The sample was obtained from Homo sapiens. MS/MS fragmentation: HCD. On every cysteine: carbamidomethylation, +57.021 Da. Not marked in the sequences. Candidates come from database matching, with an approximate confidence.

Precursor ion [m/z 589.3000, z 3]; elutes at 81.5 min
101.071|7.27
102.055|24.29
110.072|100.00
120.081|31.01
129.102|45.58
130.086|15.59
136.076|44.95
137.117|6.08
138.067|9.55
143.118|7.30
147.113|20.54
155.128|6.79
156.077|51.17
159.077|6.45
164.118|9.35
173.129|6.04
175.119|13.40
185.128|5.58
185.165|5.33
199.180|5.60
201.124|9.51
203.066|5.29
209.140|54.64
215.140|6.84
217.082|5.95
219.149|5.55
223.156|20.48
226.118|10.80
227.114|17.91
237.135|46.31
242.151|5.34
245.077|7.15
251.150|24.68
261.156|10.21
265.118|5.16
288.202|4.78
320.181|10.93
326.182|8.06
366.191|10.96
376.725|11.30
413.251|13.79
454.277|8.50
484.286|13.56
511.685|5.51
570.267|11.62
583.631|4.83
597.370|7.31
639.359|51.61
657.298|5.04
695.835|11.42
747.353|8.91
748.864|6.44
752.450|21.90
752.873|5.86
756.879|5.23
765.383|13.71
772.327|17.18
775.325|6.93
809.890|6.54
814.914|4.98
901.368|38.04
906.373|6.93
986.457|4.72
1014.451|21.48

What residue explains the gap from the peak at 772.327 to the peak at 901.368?
Delta = 129.041; match: glutamate (E) (residue mass 129.043).

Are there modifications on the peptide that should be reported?
No.

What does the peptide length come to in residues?
It has 16 residues.

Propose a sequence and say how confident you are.
HVFGESDELIGQKVAH (99%)

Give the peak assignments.
101.071  imm Q
102.055  imm E
110.072  imm H
120.081  imm F
138.067  y1-H2O+
156.077  y1+
203.066  internal SD
209.140  a2+
217.082  internal ES
227.114  y2+
237.135  b2+
245.077  internal DE
320.181  y6++
326.182  y3+
366.191  b3-H2O+
376.725  y7++
413.251  internal GQKV
454.277  y4+
570.267  b5+
583.631  p-NH3+++
639.359  y6+
657.298  b6+
765.383  y14++
772.327  b7+
814.914  y15++
901.368  b8+
986.457  a9+
1014.451  b9+

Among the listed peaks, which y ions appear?
y1, y2, y3, y4, y6, y7, y14 and y15.